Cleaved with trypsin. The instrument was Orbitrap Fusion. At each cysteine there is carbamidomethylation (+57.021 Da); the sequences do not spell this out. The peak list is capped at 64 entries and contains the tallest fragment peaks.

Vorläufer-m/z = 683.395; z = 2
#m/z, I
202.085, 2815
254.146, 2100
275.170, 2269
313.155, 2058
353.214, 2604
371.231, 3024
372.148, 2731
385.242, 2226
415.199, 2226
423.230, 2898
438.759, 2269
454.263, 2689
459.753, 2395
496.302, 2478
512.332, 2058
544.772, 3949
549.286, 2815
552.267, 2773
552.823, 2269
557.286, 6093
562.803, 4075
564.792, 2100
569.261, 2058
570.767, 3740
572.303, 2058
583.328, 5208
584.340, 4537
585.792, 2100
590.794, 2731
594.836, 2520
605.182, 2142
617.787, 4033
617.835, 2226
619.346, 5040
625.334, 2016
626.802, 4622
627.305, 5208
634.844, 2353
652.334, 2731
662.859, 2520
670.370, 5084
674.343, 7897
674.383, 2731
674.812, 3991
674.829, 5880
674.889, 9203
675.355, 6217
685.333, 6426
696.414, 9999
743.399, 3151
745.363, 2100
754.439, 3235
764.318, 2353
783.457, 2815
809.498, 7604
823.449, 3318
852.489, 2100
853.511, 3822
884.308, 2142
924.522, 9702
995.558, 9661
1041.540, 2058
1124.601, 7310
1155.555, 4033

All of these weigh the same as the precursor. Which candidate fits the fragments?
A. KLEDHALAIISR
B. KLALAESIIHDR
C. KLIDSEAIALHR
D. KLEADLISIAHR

D, namely KLEADLISIAHR.

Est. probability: 99%
Fragment ions: {"696.41": "y(6)", "924.52": "y(8)", "995.56": "y(9)", "674.89": "p-NH3 2+", "809.50": "y(7)", "1124.60": "y(10)", "557.29": "b(5)", "583.33": "y(5)", "670.37": "b(6)", "619.35": "y(11) 2+", "562.80": "y(10) 2+", "371.23": "b(3)", "783.46": "b(7)", "674.38": "p-H2O 2+", "353.21": "b(3)-H2O", "496.30": "y(4)", "385.24": "ISIA internal", "852.49": "b(8)-H2O"}